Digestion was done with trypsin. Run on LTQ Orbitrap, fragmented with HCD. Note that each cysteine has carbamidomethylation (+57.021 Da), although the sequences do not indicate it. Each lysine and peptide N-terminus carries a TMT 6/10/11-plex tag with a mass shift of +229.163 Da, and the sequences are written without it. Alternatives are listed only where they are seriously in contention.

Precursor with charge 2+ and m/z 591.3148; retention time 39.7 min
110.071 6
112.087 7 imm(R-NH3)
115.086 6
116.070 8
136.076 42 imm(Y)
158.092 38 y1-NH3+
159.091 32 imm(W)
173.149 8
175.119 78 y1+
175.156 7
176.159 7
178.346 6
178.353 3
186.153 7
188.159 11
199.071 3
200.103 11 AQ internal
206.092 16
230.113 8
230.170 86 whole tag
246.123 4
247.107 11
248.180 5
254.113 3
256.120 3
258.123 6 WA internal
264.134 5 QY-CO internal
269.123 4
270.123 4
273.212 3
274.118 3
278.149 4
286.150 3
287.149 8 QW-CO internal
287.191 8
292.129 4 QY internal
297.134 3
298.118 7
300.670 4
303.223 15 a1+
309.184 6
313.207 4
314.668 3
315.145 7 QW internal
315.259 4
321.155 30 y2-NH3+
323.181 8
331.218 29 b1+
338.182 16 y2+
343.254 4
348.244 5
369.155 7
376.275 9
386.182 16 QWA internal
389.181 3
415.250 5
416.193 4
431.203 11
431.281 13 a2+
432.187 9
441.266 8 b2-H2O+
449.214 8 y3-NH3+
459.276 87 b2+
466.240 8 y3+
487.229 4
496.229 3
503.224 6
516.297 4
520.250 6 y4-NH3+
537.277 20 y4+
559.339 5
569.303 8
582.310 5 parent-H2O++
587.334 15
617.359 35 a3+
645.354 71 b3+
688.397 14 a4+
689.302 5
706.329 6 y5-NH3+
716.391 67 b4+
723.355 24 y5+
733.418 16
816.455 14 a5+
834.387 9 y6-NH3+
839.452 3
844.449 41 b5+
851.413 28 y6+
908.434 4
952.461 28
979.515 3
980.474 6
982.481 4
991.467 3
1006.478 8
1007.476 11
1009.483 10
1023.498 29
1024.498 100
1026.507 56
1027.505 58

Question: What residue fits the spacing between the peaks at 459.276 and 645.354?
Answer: The spacing comes out at 186.078. That corresponds to tryptophan (W), residue mass 186.079.

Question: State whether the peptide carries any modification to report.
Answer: No, none to report.

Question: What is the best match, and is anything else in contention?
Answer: TQWAQYR, very high, 99%

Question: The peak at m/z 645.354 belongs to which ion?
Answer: Identity of m/z 645.354: b3+ - the first 3 residues (TQW), charge 1+.

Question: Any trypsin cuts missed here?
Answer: No.

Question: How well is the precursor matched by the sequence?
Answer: Theoretical m/z 591.3169; mass error -3.5 ppm.